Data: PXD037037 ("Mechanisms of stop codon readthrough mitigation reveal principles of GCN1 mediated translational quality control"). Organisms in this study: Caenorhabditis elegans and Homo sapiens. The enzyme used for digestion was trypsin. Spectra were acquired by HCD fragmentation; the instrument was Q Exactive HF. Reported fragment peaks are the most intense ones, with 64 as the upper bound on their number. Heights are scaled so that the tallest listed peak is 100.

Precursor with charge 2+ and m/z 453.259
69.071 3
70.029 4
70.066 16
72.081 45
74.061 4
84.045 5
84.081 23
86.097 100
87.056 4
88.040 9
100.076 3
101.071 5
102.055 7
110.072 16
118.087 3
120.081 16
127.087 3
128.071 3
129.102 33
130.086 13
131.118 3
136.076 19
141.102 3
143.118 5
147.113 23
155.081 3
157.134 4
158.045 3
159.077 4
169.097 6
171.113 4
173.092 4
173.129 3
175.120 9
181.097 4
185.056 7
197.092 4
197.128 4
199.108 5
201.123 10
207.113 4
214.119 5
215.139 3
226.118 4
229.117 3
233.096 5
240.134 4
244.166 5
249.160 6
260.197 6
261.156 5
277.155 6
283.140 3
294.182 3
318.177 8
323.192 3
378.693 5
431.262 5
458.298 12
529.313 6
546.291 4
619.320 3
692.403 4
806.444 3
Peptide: VNSFPTLK (confident, 99%)
Modifications: none; Calculated mass: 904.5018 Da; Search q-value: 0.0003; Source protein: Protein disulfide-isomerase 1 (pdi-1, Q17967); Residues whose order the peaks leave open: S3-F4, P5-T6
Identified fragments:
86.097 → L/I immonium
72.081 → V immonium
129.102 → y1-18
147.113 → y1
84.081 → K-17 immonium
70.066 → P immonium
120.081 → F immonium
130.086 → y1-17
458.298 → y4
260.197 → y2
199.108 → int PT
214.119 → b2
197.092 → b2-17
181.097 → int PT-18
87.056 → N immonium
74.061 → T immonium
692.403 → y6
171.113 → int PT-28
197.128 → int TL-18
283.140 → b3-18
294.182 → y5-18^2
215.139 → int TL
806.444 → y7